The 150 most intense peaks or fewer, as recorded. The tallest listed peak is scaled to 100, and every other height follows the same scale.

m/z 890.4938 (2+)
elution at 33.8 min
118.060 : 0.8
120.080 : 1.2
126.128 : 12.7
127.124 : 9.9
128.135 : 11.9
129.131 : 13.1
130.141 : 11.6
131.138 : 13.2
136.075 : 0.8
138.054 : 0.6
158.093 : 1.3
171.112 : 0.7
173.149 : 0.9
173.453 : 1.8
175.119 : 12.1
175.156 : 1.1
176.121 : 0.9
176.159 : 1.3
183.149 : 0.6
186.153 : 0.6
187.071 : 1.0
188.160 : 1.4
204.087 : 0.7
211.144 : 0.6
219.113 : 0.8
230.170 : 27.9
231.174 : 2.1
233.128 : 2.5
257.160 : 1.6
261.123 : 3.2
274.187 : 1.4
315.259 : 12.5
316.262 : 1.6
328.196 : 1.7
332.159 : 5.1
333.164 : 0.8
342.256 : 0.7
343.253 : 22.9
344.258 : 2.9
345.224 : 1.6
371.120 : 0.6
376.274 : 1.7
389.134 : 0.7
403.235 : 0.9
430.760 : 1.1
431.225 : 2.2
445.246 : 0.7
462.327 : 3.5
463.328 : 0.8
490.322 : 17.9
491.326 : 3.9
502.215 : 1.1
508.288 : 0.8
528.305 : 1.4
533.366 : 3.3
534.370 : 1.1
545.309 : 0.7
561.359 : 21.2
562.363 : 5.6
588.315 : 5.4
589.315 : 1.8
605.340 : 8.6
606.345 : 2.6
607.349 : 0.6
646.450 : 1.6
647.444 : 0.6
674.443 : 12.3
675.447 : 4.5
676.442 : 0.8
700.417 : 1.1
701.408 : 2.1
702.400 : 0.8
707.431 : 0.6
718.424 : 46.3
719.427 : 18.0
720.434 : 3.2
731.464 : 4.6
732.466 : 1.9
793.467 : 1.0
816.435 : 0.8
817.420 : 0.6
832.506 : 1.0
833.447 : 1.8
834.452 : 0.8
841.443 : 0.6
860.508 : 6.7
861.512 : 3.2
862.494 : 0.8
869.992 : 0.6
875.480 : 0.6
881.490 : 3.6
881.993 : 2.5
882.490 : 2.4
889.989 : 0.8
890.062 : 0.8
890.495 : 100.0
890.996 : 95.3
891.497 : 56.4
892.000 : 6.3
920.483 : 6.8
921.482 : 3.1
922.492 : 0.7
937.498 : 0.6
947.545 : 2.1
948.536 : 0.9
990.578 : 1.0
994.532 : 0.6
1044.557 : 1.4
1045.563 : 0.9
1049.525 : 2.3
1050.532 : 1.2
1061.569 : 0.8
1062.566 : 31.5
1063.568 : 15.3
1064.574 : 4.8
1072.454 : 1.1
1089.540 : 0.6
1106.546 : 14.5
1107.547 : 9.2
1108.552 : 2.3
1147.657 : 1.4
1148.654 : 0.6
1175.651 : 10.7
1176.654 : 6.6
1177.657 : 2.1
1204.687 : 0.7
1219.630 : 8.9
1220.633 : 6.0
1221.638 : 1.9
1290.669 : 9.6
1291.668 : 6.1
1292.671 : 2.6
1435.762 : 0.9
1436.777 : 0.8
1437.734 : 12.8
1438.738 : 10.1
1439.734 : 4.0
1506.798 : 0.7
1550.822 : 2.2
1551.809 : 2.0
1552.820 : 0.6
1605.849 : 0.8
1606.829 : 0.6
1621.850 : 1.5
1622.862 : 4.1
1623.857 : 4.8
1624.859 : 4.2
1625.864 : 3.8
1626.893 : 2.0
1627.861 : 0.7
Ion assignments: 175.12 [y1]; 274.19 [y2]; 345.22 [y3]; 508.29 [y4]; 605.34 [y5]; 718.42 [y6]; 833.45 [y7]; 920.48 [y8]; 1049.53 [y9]; 1106.55 [y10]; 1219.63 [y11]; 1290.67 [y12]; 1437.73 [y13]; 343.25 [b1]; 490.32 [b2]; 561.36 [b3]; 674.44 [b4]; 731.46 [b5]; 860.51 [b6]; 947.55 [b7]; 1062.57 [b8]; 1175.65 [b9]; 1435.76 [b11]; 1506.80 [b12]; 158.09 [y1-17]; 257.16 [y2-17]; 328.20 [y3-17]; 588.32 [y5-17]; 1044.56 [b8-18]; 315.26 [a1]; 462.33 [a2]; 533.37 [a3]; 646.45 [a4]; 832.51 [a6]; 1147.66 [a9]; 881.49 [precursor-18^2]; 890.50 [precursor^2]; 171.11 [internal LG]; 183.15 [internal LP-28]; 187.07 [internal GE]; 211.14 [internal LP]; 219.11 [internal FA]; 233.13 [internal PY-28]; 261.12 [internal PY]; 332.16 [internal PYA]; 431.23 [internal PYAV]; 445.25 [internal LPYA]; 120.08 [F immonium]; 136.08 [Y immonium]; 230.17 [whole tag]; 126.13 [reporter]; 127.12 [reporter]; 128.14 [reporter]; 129.13 [reporter]; 130.14 [reporter]; 131.14 [reporter]; 176.12 [y1 isotope]; 231.17 [whole tag isotope]; 316.26 [a1 isotope]; 333.16 [internal PYA isotope]; 344.26 [b1 isotope]; 463.33 [a2 isotope]; 491.33 [b2 isotope]; 534.37 [a3 isotope]; 562.36 [b3 isotope]; 589.32 [y5-17 isotope]; 606.35 [y5 isotope]; 607.35 [y5 2nd isotope]; 675.45 [b4 isotope]; 719.43 [y6 isotope]; 720.43 [y6 2nd isotope]; 732.47 [b5 isotope]; 834.45 [y7 isotope]; 861.51 [b6 isotope]; 881.99 [precursor-18^2 isotope]; 882.49 [precursor-18^2 2nd isotope]; 891.00 [precursor^2 isotope]; 891.50 [precursor^2 2nd isotope]; 892.00 [precursor^2 3rd isotope]; 921.48 [y8 isotope]; 922.49 [y8 2nd isotope]; 1045.56 [b8-18 isotope]; 1050.53 [y9 isotope]; 1063.57 [b8 isotope]; 1064.57 [b8 2nd isotope]; 1107.55 [y10 isotope]; 1108.55 [y10 2nd isotope]; 1148.65 [a9 isotope]; 1176.65 [b9 isotope]; 1177.66 [b9 2nd isotope]; 1220.63 [y11 isotope]; 1221.64 [y11 2nd isotope]; 1291.67 [y12 isotope]; 1292.67 [y12 2nd isotope]; 1436.78 [b11 isotope]; 1438.74 [y13 isotope]; 1439.73 [y13 2nd isotope]
What it could be:
  (tmt)-LFALGESDLPYAVR [99%]
Modified residues: a TMT 6/10/11-plex tag on the N-terminus | Chemical formula: C80[13C]4H131N18[15N]O23 | Calculated mass: 1778.9770 Da | Precursor error: -2.2 ppm | Cleavages seen: 13 of 13 | Neutral mass: 1778.973 Da | Residues whose order the peaks leave open: none

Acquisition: Origin (species): Arabidopsis thaliana. Sample conditions: material: seedling. Enzyme used for proteolysis: trypsin. The measurements used Q Exactive as the mass spectrometer and HCD for fragmentation.